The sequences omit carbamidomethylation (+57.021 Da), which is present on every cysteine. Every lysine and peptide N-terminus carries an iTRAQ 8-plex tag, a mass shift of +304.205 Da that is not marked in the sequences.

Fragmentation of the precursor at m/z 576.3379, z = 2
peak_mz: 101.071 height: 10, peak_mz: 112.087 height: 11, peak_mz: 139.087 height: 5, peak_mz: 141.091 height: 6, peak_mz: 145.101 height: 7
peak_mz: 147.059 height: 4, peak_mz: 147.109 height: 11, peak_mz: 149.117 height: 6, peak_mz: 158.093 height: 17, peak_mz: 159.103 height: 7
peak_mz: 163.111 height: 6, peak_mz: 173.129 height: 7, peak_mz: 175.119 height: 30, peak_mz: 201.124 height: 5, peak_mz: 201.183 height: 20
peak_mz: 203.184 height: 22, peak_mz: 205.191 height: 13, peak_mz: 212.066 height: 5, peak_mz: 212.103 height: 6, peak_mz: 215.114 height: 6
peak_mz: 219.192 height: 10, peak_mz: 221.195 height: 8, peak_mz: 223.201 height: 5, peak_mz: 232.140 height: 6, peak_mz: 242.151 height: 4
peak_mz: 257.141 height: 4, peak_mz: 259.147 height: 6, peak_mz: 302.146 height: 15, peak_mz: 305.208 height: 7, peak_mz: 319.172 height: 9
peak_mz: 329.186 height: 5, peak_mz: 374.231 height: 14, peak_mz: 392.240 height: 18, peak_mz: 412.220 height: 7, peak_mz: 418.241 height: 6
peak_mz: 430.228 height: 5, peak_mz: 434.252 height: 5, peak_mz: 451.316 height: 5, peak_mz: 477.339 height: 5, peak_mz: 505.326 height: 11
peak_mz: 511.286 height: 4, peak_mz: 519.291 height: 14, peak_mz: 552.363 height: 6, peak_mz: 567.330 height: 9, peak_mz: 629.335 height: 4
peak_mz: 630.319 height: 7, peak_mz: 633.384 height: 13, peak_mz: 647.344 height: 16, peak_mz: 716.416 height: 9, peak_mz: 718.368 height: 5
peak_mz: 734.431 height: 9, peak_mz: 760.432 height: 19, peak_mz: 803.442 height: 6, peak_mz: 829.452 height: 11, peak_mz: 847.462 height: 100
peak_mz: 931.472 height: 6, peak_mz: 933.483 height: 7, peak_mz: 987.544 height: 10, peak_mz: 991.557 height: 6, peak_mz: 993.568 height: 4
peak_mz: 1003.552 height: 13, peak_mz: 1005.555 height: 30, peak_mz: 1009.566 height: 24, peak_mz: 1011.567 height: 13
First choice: SLQTVSGR, 99%
Modifications: only the fixed ones; Calculated monoisotopic mass: 1150.6613 Da; Intensity explained: 34%; Bonds covered: 7 of 7; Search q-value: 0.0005; Precursor neutral mass: 1150.661 Da; Order taken from the database: none
Labelled peaks: 101.071 (imm(Q)) | 112.087 (imm(R-NH3)) | 158.093 (y1-NH3+) | 175.119 (y1+) | 215.114 (y2-NH3+) | 232.140 (y2+) | 302.146 (y3-NH3+) | 319.172 (y3+) | 392.240 (b1+) | 418.241 (y4+) | 477.339 (a2+) | 505.326 (b2+) | 519.291 (y5+) | 567.330 (prec-H2O++) | 629.335 (y6-H2O+) | 630.319 (y6-NH3+) | 633.384 (b3+) | 647.344 (y6+) | 716.416 (b4-H2O+) | 734.431 (b4+) | 760.432 (y7+)

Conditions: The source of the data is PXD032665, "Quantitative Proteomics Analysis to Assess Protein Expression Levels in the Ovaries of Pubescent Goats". The sample was sourced from Capra hircus. Recorded for this sample: strain: Anhui white goat; material: ovary; itraq mix: prepubertal and pubertal ovaries. The digesting enzyme was trypsin. Source instrument: Q Exactive HF.